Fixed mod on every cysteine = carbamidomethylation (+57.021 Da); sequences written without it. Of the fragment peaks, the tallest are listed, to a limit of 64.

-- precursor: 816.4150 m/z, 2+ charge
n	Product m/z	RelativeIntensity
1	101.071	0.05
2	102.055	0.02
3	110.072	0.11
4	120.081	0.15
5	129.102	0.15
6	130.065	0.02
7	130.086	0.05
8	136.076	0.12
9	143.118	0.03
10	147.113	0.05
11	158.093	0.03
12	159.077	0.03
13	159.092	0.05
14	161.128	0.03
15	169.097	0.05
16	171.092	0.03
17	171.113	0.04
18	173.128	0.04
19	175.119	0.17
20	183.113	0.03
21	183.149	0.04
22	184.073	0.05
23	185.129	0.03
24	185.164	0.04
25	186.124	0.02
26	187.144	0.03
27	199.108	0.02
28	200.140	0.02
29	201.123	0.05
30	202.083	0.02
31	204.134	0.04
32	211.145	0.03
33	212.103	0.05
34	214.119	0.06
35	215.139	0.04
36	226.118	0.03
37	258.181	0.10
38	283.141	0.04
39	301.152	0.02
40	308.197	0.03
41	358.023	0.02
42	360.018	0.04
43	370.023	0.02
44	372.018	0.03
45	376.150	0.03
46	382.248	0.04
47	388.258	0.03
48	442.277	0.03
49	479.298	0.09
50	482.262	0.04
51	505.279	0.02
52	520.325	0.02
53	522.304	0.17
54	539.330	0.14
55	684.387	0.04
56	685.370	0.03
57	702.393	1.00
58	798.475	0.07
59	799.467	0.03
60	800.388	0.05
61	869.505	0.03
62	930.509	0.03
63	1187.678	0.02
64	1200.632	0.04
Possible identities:
1. VNSAEDFAPAIEALGK (confidence 0.90)
PTMs: none | Formula: C72H114N18O25 | Theoretical neutral mass: 1630.8203 Da | Matched intensity: 19% | Backbone bonds with an ion: 7 of 15 | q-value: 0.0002 | From protein: Phosphoribosylaminoimidazole carboxylase (NCU03194, Q7SGX5) | Position in protein: 189-204 | Taxon: Neurospora crassa | Residues the ladder does not order: V1-N2, A4-F7, P9-E12, A13-L14
Fragment assignments:
y1-H2O 129.102
immonium F 120.081
y8 798.475
b2 214.119
y1 147.113
y1-NH3 130.086
y2 204.134
b3-H2O 283.141
y7-NH3 684.387
y4 388.258
y9 869.505
b3 301.152
immonium E 102.055
a2 186.124

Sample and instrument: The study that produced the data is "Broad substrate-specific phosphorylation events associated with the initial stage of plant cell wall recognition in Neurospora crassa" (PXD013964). Sample from Neurospora crassa. Conditions of this sample: strain: FGSC 2489; genotype: wild type; medium: Vogel's salts, pre-grown on 2% sucrose; treatment: glucomannodextrins; dose: 2 mM; time: 2 minute. The digest was prepared with trypsin. Instrument: Q Exactive.